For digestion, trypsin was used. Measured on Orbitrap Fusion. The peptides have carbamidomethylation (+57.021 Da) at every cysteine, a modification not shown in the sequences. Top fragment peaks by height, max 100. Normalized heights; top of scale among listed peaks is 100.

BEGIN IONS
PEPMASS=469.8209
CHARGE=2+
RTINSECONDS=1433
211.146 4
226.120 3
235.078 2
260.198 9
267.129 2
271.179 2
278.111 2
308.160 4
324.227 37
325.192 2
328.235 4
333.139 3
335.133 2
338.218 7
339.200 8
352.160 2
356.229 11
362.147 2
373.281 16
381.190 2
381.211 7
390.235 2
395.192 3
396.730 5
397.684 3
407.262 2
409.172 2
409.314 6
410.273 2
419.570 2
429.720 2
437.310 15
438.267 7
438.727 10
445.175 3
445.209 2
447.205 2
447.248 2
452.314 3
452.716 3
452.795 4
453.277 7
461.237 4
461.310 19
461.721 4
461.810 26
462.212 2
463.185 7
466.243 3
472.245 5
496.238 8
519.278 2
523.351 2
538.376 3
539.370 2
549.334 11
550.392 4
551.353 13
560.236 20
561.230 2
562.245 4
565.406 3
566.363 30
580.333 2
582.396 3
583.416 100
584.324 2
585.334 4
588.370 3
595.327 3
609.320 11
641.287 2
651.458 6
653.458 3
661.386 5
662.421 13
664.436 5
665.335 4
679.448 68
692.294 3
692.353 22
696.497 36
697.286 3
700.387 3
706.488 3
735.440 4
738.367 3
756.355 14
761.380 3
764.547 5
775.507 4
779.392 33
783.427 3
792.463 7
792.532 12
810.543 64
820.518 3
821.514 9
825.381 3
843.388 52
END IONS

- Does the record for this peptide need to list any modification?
  None to report.

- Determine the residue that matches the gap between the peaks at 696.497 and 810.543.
  Taking the difference yields 114.046, in agreement with asparagine (N), residue mass 114.043.

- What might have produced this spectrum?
  KNIPILIK [very high]

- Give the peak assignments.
  y_2 (260.20), y_3 (373.28), y_5 (583.42), y_6 (696.50), y_7 (810.54), b_3 (356.23), b_4 (453.28), b_5 (566.36), b_6 (679.45), b_7 (792.53), b_2-NH3 (226.12), b_3-H2O (338.22), b_3-NH3 (339.20), b_5-NH3 (549.33), b_6-NH3 (662.42), b_7-NH3 (775.51), a_3 (328.24), a_6 (651.46), p-NH3++ (461.31), int IPI (324.23), int IPIL (437.31), int NIPI (438.27)

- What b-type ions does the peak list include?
  b3, b4, b5, b6 and b7.

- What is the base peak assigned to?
  Ion: y_5. m/z: 583.416. Corresponds to the last 5 residues (PILIK), charge 1+.